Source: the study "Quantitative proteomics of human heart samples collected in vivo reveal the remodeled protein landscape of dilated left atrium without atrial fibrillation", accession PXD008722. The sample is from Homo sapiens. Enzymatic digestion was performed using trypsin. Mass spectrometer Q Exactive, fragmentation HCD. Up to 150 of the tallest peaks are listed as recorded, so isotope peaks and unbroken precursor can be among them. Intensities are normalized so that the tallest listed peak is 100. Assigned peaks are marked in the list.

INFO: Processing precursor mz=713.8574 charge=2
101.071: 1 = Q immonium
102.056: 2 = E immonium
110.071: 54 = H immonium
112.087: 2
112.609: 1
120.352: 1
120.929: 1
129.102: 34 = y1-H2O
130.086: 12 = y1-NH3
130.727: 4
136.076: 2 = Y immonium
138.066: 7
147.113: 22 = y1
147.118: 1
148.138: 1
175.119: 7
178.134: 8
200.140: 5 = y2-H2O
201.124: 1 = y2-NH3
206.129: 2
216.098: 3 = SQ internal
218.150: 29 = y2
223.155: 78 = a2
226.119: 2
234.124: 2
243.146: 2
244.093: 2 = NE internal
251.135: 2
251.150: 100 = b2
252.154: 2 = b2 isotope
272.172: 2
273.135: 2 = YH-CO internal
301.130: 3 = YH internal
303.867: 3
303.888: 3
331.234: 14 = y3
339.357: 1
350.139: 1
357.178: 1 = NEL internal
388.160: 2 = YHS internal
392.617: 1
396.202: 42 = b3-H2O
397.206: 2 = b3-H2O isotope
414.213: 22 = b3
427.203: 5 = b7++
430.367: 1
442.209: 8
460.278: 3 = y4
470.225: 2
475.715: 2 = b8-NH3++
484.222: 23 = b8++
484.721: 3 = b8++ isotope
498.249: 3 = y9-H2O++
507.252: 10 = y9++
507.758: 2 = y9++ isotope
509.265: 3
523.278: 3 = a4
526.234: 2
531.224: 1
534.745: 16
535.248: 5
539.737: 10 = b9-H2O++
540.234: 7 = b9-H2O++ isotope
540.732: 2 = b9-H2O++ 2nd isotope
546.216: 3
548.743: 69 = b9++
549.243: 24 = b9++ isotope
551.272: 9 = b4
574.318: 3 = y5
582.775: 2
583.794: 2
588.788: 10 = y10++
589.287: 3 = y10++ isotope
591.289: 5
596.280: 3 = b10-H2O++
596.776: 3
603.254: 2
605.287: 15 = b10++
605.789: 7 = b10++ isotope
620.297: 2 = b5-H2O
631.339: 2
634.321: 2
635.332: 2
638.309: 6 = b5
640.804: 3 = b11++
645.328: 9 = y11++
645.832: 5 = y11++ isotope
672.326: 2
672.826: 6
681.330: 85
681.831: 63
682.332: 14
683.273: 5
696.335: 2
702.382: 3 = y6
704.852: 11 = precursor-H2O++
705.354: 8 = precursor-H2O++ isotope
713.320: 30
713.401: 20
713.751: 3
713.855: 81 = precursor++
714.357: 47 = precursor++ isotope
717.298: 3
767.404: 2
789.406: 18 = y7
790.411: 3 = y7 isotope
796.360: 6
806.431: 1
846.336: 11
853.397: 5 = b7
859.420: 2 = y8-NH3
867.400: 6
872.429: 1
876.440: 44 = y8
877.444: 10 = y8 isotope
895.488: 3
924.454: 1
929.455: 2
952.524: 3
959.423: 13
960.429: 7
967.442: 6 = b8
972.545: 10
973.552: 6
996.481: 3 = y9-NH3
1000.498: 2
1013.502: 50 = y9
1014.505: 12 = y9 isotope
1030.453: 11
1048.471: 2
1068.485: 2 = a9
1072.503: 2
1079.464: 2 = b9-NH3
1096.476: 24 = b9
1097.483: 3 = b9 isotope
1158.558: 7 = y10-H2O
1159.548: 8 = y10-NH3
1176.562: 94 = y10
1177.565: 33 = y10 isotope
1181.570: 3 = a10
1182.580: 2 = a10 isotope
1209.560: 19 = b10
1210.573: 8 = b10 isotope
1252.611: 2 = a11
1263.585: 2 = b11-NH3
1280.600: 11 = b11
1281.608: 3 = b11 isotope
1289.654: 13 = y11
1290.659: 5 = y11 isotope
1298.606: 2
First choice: HLYHSSQNELAK (99%)
Theoretical neutral mass: 1425.7001 Da
Error: +0.1 ppm
Intensity explained: 73%
Source protein: Golgin subfamily B member 1 (GOLGB1, Q14789)
Taxon: Homo sapiens
Order taken from the database: none